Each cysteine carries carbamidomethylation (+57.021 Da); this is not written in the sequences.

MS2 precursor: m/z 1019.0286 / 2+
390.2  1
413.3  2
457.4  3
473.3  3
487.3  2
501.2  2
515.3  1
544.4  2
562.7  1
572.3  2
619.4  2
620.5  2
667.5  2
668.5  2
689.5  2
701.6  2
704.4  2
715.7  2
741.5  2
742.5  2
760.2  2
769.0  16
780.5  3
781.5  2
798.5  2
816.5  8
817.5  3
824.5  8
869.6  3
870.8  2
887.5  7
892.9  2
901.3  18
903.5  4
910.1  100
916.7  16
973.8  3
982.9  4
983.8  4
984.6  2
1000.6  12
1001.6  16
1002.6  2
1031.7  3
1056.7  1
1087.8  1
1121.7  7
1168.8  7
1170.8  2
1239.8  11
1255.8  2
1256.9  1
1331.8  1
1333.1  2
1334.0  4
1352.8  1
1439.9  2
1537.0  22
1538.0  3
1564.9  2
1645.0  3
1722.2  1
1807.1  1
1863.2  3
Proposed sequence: AFPGQPSIAHDSNIEGLKR
Estimated confidence: confident
Formula: C89H141N27O28; Mass error: -0.6 ppm; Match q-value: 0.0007; Source protein: NADH-dependent flavin oxidoreductase (NWMN_0826, A0A0H3KBS1); Organism: Staphylococcus aureus
Fragment ions: y17++ = 910.1 | y14 = 1537.0 | y17-H2O++ = 901.3 | y14++ = 769.0 | y8 = 916.7 | y11 = 1239.8 | b11 = 1121.7 | y10 = 1168.8 | y18++ = 983.8 | y9 = 1031.7 | b8-H2O = 780.5 | b9 = 869.6 | y14 M+1 = 1538.0 | b18 = 1863.2 | y14-H2O++ = 760.2 | b9 M+1 = 870.8 | b7-H2O = 667.5 | b8 = 798.5 | b15 = 1564.9 | y6 = 715.7

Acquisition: Sampled organism(s): Staphylococcus aureus subsp. aureus str. Newman. The sample: strain: Newman; material: cells; medium: chemically defined medium without methionine; treatment: methionine addition after methionine deprivation; dose: 10 mM methionine. Proteolysis was carried out with trypsin. The fragment scans are low resolution (about ±0.5 m/z).